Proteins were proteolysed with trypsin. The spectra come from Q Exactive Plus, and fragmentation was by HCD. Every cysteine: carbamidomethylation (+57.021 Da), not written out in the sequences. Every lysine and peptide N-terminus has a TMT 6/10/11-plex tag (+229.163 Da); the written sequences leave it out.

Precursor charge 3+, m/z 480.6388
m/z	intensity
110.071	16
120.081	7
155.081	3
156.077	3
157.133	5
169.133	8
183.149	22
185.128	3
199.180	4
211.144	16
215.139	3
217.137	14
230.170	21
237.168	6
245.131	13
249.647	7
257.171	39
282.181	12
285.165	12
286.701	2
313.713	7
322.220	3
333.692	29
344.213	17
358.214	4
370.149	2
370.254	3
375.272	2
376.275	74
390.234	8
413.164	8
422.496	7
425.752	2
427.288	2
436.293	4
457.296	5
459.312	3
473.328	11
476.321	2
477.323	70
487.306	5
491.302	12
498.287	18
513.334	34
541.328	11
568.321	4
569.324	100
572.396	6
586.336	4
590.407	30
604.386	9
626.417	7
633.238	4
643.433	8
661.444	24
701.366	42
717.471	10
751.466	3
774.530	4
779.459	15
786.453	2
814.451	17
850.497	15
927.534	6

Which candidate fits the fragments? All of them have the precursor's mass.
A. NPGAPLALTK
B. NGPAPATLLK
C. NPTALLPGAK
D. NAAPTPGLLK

A. Matched b and y fragment ions: 11 for A, 6 for B, 2 for C and 3 for D.

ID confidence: very high
Peak labels:
- b4, 569.324
- y1, 376.275
- y2, 477.323
- y3, 590.407
- y4, 661.444
- int PL-CO, 183.149
- tag ion, 230.170
- b3, 498.287
- b1, 344.213
- int PL, 211.144
- b7, 850.497
- b6, 779.459
- int APL, 282.181
- a4, 541.328
- y4-H2O, 643.433
- y3-H2O, 572.396
- int LA-CO, 157.133
- y6²⁺, 436.293
- y5, 774.530
- a6, 751.466
- int PG, 155.081
- int LA, 185.128
- int LT, 215.139
- y4-H2O²⁺, 322.220
- y2-H2O, 459.312
- y3-H2O²⁺, 286.701
- y6-H2O²⁺, 427.288